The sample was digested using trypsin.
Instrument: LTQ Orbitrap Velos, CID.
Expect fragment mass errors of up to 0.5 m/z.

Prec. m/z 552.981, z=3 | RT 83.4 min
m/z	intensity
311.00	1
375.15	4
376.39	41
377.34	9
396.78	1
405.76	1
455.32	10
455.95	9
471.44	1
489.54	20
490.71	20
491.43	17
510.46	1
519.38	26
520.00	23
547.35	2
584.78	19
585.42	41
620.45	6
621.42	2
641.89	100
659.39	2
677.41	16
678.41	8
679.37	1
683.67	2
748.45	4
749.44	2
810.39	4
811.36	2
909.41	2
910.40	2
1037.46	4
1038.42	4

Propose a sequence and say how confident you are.
(tmt)-FSMGSAVAGMLK(tmt) [near certain]

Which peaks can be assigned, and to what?
y1 376.39, b7²⁺ 455.32, y2 489.54, b9²⁺ 519.38, b10²⁺ 584.78, y3 620.45, y3+i 621.42, y4 677.41, y4+i 678.41, y5 748.45, y5+i 749.44, b6 810.39, b6+i 811.36, b7 909.41, b9 1037.46

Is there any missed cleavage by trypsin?
None.

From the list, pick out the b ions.
b6, b7, b9 and b10.